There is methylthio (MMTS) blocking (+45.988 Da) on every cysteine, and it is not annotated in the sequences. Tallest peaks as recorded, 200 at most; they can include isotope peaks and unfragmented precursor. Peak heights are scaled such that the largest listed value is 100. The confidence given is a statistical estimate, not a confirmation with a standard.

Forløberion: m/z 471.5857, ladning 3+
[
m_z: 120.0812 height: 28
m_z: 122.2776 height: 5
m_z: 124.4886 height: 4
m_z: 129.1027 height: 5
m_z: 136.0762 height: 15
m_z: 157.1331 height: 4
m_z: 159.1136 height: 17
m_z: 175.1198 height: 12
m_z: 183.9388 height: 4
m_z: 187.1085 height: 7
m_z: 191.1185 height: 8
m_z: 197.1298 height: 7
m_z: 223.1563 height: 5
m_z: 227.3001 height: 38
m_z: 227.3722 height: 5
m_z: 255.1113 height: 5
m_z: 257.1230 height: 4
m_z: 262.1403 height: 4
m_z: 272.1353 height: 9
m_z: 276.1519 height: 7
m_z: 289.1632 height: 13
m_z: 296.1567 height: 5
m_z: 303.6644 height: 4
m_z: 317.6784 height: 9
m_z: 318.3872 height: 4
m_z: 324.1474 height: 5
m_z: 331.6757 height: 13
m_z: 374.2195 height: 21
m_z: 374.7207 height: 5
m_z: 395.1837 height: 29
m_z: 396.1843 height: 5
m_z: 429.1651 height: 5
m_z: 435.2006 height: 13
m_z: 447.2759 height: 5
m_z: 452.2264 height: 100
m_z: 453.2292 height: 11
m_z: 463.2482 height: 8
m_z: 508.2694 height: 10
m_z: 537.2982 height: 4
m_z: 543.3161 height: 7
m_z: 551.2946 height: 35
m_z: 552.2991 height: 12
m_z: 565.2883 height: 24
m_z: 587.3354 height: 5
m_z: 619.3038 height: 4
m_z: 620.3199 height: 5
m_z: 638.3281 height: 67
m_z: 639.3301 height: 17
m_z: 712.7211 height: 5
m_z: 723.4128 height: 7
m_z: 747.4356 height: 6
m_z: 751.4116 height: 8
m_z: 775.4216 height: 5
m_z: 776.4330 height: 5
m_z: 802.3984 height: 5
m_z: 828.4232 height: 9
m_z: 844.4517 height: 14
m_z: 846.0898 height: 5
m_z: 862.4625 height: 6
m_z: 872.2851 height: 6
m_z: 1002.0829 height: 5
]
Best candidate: AWHIGPLSVYNR - 99%
Formula: C66H97N19O16 | Calculated mass: 1411.7361 Da | Share of listed intensity explained: 65% | Bonds covered: 9 of 11 | Neutral mass: 1411.735 Da | Order taken from the database: A1-H3
Assignments:
immonium Y	136.0762
SV-CO internal	159.1136
y1	175.1198
SV internal	187.1085
y2-NH3	272.1353
y4²⁺	276.1519
y2	289.1632
WH internal	324.1474
b6²⁺	331.6757
b3	395.1837
b3 13C	396.1843
y3-NH3	435.2006
y3	452.2264
y3 13C	453.2292
b4	508.2694
a5	537.2982
y4	551.2946
y4 13C	552.2991
b5	565.2883
y5-H2O	620.3199
y5	638.3281
y5 13C	639.3301
a7	747.4356
y6	751.4116
b7	775.4216
b8-H2O	844.4517
b8	862.4625

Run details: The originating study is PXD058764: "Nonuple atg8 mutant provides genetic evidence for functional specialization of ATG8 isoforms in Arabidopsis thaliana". In terms of species, the sample is from Arabidopsis thaliana. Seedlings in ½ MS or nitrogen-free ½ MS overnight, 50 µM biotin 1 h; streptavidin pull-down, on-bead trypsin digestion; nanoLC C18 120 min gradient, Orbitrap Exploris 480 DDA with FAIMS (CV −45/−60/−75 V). Experimental condition: strain: Col-0; material: seedlings, 7-day-old; extract: streptavidin pull-down of biotinylated proteins, on-bead trypsin digest. Proteolysis was carried out with trypsin. Run on Orbitrap Exploris 480, fragmented with HCD.